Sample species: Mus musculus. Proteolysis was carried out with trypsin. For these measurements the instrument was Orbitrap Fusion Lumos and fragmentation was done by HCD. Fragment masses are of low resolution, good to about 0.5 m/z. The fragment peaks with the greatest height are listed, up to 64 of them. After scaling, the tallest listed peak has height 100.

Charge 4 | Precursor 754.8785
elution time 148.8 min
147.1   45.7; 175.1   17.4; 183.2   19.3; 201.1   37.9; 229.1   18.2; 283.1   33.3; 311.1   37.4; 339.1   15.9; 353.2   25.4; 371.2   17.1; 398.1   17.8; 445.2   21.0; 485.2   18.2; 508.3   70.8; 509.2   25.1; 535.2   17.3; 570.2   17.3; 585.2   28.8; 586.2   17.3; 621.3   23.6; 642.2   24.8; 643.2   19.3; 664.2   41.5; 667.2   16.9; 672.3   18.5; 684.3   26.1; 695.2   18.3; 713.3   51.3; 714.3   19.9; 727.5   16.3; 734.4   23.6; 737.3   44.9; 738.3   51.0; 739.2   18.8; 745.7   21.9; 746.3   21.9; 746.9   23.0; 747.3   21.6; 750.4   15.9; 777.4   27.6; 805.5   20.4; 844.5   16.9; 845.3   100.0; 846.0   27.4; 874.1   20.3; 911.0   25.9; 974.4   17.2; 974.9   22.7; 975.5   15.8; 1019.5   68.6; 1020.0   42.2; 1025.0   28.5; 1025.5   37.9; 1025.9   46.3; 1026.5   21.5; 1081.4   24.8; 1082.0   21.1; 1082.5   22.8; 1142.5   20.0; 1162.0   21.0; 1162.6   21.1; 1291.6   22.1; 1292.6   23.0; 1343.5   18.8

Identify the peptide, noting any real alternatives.
1) M(ox)YSSPLC(cam)LTQDEFHPFIEALLPHVR, 90%

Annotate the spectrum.
508.3 y4, 1025.5 y17++, 311.1 b2, 283.1 a2, 509.2 y4 iso1, 1081.4 y18++, 621.3 y5, 734.4 y6, 974.9 y16++, 1291.6 y11, 1162.0 y19++, 805.5 y7, 874.1 y22+++, 1142.5 b19++, 695.2 b6, 485.2 b4, 398.1 b3, 175.1 y1, 750.4 parent-H2O++++

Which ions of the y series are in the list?
y1, y4, y5, y6, y7, y11, y16, y17, y18, y19 and y22.

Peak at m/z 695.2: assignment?
The identity of the m/z 695.2 peak is b6: the first 6 residues (MYSSPL), charge 1+.

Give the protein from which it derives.
Nuclear factor 1 C-type (Nfic, P70255), residues 1 to 25.

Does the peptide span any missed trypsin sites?
It has none.